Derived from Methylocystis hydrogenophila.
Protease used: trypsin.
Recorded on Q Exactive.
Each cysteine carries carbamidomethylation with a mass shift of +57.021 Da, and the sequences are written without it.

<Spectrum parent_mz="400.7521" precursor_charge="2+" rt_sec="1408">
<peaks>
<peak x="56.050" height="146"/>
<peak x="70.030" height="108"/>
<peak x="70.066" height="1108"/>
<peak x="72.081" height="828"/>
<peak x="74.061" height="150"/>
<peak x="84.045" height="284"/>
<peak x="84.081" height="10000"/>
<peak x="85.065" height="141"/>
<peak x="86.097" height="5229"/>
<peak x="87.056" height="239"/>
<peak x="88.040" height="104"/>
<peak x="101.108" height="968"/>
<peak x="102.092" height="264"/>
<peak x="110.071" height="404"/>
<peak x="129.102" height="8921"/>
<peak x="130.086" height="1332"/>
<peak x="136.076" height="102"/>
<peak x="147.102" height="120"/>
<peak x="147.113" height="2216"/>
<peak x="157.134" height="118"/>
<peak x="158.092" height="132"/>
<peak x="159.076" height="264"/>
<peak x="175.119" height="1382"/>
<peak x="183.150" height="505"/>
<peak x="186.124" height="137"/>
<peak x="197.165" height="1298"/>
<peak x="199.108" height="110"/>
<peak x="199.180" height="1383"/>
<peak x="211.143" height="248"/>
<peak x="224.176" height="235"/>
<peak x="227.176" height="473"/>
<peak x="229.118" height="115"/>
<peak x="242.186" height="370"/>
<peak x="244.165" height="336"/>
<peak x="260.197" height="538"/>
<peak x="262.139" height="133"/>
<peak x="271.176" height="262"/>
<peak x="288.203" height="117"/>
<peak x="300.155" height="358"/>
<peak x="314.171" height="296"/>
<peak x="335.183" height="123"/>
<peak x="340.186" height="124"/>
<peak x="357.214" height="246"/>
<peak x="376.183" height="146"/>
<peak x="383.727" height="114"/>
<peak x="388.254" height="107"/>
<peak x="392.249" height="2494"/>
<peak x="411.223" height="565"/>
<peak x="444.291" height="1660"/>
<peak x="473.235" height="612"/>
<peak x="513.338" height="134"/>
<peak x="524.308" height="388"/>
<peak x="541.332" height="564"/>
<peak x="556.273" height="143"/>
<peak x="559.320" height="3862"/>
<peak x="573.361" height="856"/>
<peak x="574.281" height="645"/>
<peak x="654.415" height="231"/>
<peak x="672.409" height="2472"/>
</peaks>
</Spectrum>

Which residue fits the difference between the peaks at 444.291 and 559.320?
The distance between the peaks is 115.029, which fits the residue mass of asparagine (N) with deamidation, 115.027.

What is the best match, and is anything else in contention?
KIN(+0.98)GVLR
Chance of being right: 90%
Alternatives: KIN(+0.98)GVIR [10%]

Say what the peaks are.
72.081 V immonium; 84.081 K-NH3 immonium; 86.097 L/I immonium; 101.108 a1+; 158.092 y1-NH3+; 175.119 y1+; 199.108 b4-NH3++; 224.176 b2-H2O+; 242.186 b2+; 271.176 y2-NH3+; 288.203 y2+; 340.186 b3-NH3+; 357.214 b3+; 444.291 y4+; 559.320 y5+; 672.409 y6+

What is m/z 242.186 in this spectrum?
m/z 242.186, ion b2+, the first 2 residues (KI), charge 1+.